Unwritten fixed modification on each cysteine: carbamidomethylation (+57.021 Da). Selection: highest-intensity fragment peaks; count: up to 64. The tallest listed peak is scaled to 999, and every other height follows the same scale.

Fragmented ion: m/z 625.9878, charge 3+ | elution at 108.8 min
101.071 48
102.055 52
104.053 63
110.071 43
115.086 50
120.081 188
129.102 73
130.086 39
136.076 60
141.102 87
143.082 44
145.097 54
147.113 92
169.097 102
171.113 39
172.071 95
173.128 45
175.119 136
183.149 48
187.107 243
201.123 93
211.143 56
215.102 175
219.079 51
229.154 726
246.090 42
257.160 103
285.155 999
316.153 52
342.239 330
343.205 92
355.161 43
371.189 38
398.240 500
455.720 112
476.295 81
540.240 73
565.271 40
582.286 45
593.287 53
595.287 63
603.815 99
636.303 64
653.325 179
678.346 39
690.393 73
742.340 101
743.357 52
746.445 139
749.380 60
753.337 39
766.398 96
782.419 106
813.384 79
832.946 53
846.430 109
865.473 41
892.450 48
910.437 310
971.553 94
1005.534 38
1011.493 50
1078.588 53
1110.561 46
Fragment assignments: 147.113 = y1; 595.287 = y5; 742.340 = y6; 813.384 = y7; 910.437 = y8; 455.720 = y8++; 1011.493 = y9; 1110.561 = y10; 169.097 = b2; 355.161 = b4; 540.240 = b6; 653.325 = b7; 766.398 = b8; 865.473 = b9; 129.102 = y1-H2O; 130.086 = y1-NH3; 229.154 = y2-NH3; 678.346 = y6-CH4SO; 846.430 = y8-CH4SO; 603.815 = y11-NH3++; 636.303 = b7-NH3; 749.380 = b8-NH3; 141.102 = a2; 582.286 = internal PDAANL; 104.053 = immonium M; 120.081 = immonium F
Rank 1: APDAANLIVTPAFSDM[Oxidation]VK
Certainty: 99%
Chemical formula: C83H134N20O27S
Monoisotopic mass: 1874.9448 Da
Precursor error: -1.7 ppm
Matched intensity: 41%
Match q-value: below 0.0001
Stretches of unproven order: A1-P2, D3-A4, A5-N6, S14-V17

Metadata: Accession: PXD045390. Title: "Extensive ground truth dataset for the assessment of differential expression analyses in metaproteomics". Enzyme used for proteolysis: trypsin. Mass spectrometer Orbitrap Exploris 480, fragmentation HCD.